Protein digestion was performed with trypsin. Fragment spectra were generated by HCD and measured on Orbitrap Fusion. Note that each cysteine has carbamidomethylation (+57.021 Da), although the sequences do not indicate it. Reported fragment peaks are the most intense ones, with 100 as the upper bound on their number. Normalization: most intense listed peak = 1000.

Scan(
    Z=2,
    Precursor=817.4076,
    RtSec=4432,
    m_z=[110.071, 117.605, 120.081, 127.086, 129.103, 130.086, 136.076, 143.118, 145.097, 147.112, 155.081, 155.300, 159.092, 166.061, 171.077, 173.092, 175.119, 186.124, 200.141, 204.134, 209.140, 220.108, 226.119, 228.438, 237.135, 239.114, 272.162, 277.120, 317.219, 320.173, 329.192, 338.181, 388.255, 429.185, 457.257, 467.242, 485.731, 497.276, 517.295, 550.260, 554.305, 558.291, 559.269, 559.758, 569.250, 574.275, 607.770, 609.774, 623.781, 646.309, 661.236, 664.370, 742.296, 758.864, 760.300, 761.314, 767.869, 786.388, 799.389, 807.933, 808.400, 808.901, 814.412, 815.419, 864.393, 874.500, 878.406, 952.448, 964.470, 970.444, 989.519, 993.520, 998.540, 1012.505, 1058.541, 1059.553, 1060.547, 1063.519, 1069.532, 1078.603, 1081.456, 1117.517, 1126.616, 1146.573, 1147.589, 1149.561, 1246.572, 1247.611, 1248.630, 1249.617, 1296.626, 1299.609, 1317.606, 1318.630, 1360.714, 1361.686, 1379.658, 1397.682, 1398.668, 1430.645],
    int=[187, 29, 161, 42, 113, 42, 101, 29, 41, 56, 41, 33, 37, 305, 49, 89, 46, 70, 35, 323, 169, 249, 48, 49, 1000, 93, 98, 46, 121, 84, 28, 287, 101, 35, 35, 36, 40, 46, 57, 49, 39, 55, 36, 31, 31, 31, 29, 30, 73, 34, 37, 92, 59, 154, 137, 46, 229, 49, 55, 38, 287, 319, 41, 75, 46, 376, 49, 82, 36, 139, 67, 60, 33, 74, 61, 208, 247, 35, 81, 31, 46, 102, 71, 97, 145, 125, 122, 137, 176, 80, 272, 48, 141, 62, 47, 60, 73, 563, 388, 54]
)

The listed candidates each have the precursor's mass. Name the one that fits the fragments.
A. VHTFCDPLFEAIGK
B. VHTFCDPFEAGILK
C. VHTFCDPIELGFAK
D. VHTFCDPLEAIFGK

VHTFCDPLFEAIGK, option A.

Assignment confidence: secure, 99%
Peak annotations: 147.112 (y1) | 204.134 (y2) | 317.219 (y3) | 388.255 (y4) | 517.295 (y5) | 664.370 (y6) | 874.500 (y8) | 989.519 (y9) | 1149.561 (y10) | 1296.626 (y11) | 1397.682 (y12) | 767.869 (y13(2+)) | 237.135 (b2) | 338.181 (b3) | 760.300 (b6) | 429.185 (b7(2+)) | 970.444 (b8) | 485.731 (b8(2+)) | 1117.517 (b9) | 559.269 (b9(2+)) | 1246.572 (b10) | 623.781 (b10(2+)) | 1317.606 (b11) | 129.103 (y1-H2O) | 130.086 (y1-NH3) | 186.124 (y2-H2O) | 1379.658 (y12-H2O) | 758.864 (y13-H2O(2+)) | 320.173 (b3-H2O) | 467.242 (b4-H2O) | 742.296 (b6-H2O) | 952.448 (b8-H2O) | 550.260 (b9-H2O(2+)) | 1299.609 (b11-H2O) | 209.140 (a2) | 808.400 (prec-H2O(2+)) | 808.901 (prec-NH3(2+)) | 239.114 (int. HT) | 277.120 (int. FE) | 558.291 (int. PLFEA) | 110.071 (imm. H) | 120.081 (imm. F)